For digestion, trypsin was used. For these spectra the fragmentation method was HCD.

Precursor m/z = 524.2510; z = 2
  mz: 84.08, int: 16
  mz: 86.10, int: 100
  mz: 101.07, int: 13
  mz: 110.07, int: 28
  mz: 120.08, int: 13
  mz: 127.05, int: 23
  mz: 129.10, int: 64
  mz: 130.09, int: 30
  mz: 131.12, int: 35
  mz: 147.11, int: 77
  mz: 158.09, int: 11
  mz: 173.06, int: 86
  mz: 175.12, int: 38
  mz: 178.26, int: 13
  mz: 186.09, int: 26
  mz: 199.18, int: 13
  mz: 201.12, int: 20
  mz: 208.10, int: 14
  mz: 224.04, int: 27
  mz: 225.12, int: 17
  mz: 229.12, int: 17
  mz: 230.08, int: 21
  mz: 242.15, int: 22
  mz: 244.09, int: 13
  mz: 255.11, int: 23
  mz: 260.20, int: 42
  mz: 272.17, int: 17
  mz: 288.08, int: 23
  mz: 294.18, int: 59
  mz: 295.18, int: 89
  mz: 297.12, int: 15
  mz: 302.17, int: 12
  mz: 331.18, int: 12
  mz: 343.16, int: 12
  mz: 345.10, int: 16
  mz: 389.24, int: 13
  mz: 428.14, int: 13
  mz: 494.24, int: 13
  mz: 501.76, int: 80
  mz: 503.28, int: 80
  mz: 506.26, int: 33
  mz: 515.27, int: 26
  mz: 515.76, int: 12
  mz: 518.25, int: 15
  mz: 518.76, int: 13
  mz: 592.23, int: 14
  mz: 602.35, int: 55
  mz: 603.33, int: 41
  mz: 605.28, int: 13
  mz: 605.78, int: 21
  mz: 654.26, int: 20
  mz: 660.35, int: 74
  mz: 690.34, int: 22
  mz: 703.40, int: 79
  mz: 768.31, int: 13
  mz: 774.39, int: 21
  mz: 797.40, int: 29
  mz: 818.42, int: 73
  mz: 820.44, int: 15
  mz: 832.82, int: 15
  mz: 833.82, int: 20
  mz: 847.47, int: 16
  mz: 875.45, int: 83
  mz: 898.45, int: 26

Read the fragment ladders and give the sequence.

The precursor has m/z 524.2510 and charge 2+, which gives a neutral mass of 1046.487 Da.

y ladder, read from the C-terminal end, beginning with water plus a proton (19.018):
y1 147.11: +128.09 = K
y2 260.20: +113.09 = L/I
y3 389.24: +129.04 = E
y4 503.28: +114.04 = N
y5 602.35: +99.07 = V
y6 703.40: +101.05 = T
y7 818.42: +115.02 = D
y8 875.45: +57.03 = G
Remainder from the last y ion to MH+: 172.04 = maybe D + G; order not shown

From the N-terminus, the b series, with one proton (1.007) as its origin:
b2 173.06: +172.05 = maybe D + G; order not shown
b3 230.08: +57.02 = G
b4 345.10: +115.02 = D

These steps get as far as [gap 172.05]GDTVNELK, leaving the gaps open. L stands for leucine or isoleucine, which have the same mass.

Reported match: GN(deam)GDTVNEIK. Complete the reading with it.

- GN(deam): calculated 172.048, observed 172.05
Its calculated mass is 1046.488 Da, and the precursor gives 1046.487.

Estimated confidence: 95%
Explained peaks: immonium K-NH3 = 84.08 | immonium L/I = 86.10 | y1-H2O = 129.10 | y1-NH3 = 130.09 | y1 = 147.11 | b2 = 173.06 | b3 = 230.08 | y2 = 260.20 | internal N(deam)GD = 288.08 | internal VNE = 343.16 | b4 = 345.10 | y3 = 389.24 | b5-H2O = 428.14 | y4 = 503.28 | y5 = 602.35 | y6 = 703.40 | y7 = 818.42 | y8 = 875.45